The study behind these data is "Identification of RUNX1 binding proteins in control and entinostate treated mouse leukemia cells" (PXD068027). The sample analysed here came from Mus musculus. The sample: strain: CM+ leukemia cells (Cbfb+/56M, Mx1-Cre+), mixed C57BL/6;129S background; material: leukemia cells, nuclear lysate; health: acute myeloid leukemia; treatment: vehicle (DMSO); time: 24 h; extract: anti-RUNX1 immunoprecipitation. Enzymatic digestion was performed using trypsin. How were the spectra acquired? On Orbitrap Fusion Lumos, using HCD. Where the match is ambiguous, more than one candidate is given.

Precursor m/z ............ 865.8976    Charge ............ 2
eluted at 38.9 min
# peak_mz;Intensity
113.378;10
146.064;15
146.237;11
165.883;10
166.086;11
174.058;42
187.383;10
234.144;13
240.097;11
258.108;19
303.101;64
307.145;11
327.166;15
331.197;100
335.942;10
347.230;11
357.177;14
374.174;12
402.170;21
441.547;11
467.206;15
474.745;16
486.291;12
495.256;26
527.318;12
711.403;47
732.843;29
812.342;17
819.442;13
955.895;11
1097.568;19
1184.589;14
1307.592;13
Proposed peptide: APGTPAPVQEENDSTAF
P(correct): 90%
Modified residues: none | Formula: C74H111N19O29 | Calculated monoisotopic mass: 1729.7795 Da | Mass error: +0.7 ppm | Matched intensity: 12% | Backbone bonds with an ion: 5 of 16 | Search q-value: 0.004
Explained peaks:
166.086,y1+
327.166,b4+
495.256,b6+
819.442,b9+
1307.592,y12+